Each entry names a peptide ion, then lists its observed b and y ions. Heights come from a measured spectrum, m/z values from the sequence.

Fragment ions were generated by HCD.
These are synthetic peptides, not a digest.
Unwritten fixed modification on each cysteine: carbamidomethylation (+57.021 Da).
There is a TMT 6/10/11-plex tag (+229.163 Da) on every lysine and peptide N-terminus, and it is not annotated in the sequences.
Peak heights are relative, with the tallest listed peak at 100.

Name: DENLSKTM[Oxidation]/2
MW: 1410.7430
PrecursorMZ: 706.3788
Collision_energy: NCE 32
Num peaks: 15
166.053 4 y1
267.101 4 y2
345.197 48 b1
474.240 44 b2
573.332 83 b6++
588.283 38 b3
623.856 100 b7++
624.359 45 y3
701.367 55 b4
711.391 23 y4
788.399 36 b5
824.475 9 y5
938.518 13 y6
1067.560 13 y7
1145.657 3 b6

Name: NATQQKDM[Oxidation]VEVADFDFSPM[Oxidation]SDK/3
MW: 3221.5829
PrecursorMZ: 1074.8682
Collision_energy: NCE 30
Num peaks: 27
344.213 9 b1
376.276 100 y1
411.715 36 y5++
415.250 9 b2
491.303 18 y2
565.340 9 b6++
578.335 18 y3
622.854 91 b7++
696.371 18 b8++
745.906 27 b9++
772.415 9 b5
810.427 55 b10++
822.423 73 y5
859.961 55 b11++
895.480 36 b12++
909.455 36 y6
952.993 82 b13++
1026.527 36 b14++
1056.523 45 y7
1084.041 64 b15++
1157.575 18 b16++
1171.550 18 y8
1201.091 36 b17++
1244.700 9 b7
1318.619 27 y9
1433.646 9 y10
1504.683 9 y11

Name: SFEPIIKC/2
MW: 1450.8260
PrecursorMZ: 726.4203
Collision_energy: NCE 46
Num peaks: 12
179.048 2 y1
317.202 100 b1
464.271 58 b2
536.306 45 y2
593.313 86 b3
649.390 20 y3
690.366 43 b4
762.474 3 y4
803.450 26 b5
859.527 18 y5
916.534 5 b6
1135.638 1 y7

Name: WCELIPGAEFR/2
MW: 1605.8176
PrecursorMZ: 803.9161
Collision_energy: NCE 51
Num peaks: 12
175.119 87 y1
322.187 65 y2
416.250 58 b1
451.230 3 y3
576.280 68 b2
579.289 3 y5
676.341 20 y6
705.323 100 b3
789.425 4 y7
818.407 19 b4
902.509 3 y8
931.491 2 b5

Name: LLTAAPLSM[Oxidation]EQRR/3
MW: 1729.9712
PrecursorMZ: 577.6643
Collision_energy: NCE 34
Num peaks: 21
175.119 44 y1
230.143 60 y3++
294.664 6 y4++
331.220 3 y2
343.254 31 b1
411.698 2 y6++
456.338 16 b2
459.279 6 y3
516.766 10 y8++
552.285 4 y9++
557.386 24 b3
587.803 3 y10++
588.321 5 y4
628.423 69 b4
638.327 8 y11++
694.869 17 y12++
699.460 100 b5
778.937 10 b12++
822.389 3 y6
909.597 5 b7
1032.526 2 y8

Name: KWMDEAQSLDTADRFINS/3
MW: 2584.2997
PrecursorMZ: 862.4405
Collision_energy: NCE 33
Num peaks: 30
220.093 8 y2
294.218 8 b1++
387.257 8 b2++
452.778 12 b3++
510.291 100 b4++
574.812 51 b5++
587.428 9 b1
610.331 37 b6++
636.346 26 y5
674.360 58 b7++
717.876 35 b8++
751.373 7 y6
774.418 12 b9++
822.410 13 y7
831.932 43 b10++
882.456 4 b11++
917.974 4 b12++
923.458 32 y8
975.488 10 b13++
1019.575 6 b4
1038.485 24 y9
1148.617 3 b5
1151.569 14 y10
1183.614 3 b16++
1219.655 5 b6
1238.601 22 y11
1240.636 4 b17++
1366.660 6 y12
1437.697 5 y13
1566.740 6 y14

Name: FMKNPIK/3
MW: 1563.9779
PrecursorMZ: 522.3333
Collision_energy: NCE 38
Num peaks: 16
293.710 6 y3++
376.276 84 y1
377.239 38 b1
433.272 33 b3++
489.360 16 y2
490.294 100 b4++
508.279 18 b2
529.360 27 y5++
538.820 18 b5++
586.413 86 y3
594.881 45 y6++
595.362 48 b6++
700.456 25 y4
865.537 2 b3
979.580 7 b4
1189.717 1 b6